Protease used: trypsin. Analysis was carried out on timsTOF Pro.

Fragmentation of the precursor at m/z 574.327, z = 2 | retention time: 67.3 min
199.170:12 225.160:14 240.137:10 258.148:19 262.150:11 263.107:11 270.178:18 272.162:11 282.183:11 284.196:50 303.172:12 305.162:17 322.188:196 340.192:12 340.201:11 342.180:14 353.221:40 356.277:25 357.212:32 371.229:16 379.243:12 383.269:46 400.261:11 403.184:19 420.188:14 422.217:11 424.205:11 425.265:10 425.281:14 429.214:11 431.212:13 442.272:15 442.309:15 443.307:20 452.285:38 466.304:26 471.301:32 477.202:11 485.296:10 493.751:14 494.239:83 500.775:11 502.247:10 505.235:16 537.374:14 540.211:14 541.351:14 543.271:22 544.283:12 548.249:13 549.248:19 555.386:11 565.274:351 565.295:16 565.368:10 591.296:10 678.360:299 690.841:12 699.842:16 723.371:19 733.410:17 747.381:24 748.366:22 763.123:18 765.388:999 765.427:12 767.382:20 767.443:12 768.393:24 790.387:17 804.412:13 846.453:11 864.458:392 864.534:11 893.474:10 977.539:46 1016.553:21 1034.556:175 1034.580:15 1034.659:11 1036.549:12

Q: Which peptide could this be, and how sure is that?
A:
  IGLVSIAGDFR, secure, 99%

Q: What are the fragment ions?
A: 272.162 is SIA internal | 284.196 is b3 | 305.162 is y2-17 | 322.188 is y2 | 357.212 is GLVS internal | 371.229 is VSIA internal | 383.269 is b4 | 420.188 is y3-17 | 452.285 is b5-18 | 477.202 is y4-17 | 494.239 is y4 | 548.249 is y5-17 | 565.274 is y5 | 565.368 is b6-18 | 678.360 is y6 | 747.381 is y7-18 | 748.366 is y7-17 | 765.388 is y7 | 846.453 is y8-18 | 864.458 is y8 | 977.539 is y9 | 1016.553 is y10-18 | 1034.556 is y10